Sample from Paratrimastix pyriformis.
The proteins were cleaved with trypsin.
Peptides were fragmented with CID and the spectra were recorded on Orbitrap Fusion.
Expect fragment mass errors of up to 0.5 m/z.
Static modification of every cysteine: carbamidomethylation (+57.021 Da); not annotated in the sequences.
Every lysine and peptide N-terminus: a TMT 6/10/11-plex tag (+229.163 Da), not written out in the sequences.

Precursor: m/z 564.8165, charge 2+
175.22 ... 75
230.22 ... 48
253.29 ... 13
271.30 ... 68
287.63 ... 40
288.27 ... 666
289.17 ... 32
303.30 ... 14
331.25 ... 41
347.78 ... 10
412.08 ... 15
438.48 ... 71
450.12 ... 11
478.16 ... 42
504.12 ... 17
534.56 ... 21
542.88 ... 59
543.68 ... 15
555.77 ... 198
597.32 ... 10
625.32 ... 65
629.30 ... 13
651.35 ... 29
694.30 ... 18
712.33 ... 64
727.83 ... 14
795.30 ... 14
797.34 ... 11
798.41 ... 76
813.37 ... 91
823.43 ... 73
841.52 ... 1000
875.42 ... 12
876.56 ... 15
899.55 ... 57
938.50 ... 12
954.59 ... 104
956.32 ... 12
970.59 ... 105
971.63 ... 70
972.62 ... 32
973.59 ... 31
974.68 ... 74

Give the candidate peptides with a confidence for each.
TFFSELR
Estimated probability: 99%

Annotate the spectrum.
175.22 (y1 +R) | 288.27 (y2 +L) | 651.35 (y5 +FSE) | 798.41 (y6 +F) | 331.25 (b1 +T) | 478.16 (b2 +F) | 625.32 (b3 +F) | 712.33 (b4 +S) | 841.52 (b5 +E) | 954.59 (b6 +L) | 271.30 (y2-NH3) | 823.43 (b5-H2O) | 813.37 (a5) | 555.77 (prec-H2O²⁺)

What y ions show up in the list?
y1, y2, y5 and y6.

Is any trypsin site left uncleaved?
No, none.